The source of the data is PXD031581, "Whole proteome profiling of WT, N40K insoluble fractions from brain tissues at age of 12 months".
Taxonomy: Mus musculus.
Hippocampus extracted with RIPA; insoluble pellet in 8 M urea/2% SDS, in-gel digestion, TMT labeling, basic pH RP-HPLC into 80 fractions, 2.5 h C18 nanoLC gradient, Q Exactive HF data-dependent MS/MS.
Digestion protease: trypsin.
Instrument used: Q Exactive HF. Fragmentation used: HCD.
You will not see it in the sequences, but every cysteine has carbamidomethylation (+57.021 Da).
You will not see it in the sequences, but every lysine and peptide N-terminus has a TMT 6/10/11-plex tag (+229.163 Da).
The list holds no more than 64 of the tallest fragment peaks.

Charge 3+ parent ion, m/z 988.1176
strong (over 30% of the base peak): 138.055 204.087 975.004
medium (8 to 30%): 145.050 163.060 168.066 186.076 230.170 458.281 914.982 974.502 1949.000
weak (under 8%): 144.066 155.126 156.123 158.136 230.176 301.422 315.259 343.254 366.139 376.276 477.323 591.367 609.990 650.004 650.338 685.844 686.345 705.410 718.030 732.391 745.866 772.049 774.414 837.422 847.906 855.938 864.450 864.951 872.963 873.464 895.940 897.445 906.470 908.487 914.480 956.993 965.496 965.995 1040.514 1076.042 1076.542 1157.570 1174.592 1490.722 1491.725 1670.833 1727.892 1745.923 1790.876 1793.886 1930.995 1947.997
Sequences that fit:
1) LDCRHEN(+1216.42)NTK as its M+1 isotope - 0.90
Modified residues: an N-glycan of composition HexNAc2Hex5 on N7 | Elemental formula: C112[13C]8H199N23[15N]2O58S | Theoretical neutral mass: 2960.3321 Da | Share of listed intensity explained: 71% | Backbone bonds with an ion: 7 of 9 | Species: Mus musculus
Peak annotations:
138.06 → HexNAc fragment
144.07 → HexNAc fragment
168.07 → HexNAc-2H2O
186.08 → HexNAc-H2O
204.09 → HexNAc
230.17 → cleaved tag
315.26 → a1
343.25 → b1
366.14 → HexHexNAc
376.28 → y1
458.28 → b2
477.32 → y2
591.37 → y3
650.00 → Y1+++
650.34 → Y1+++ isotope
705.41 → y4
774.41 → b4
872.96 → Y0++
873.46 → Y0++ isotope
974.50 → Y1++
975.00 → Y1++ isotope
1040.51 → b6
1076.04 → Y2++
1076.54 → Y2++ isotope
1948.00 → Y1
1949.00 → Y1 isotope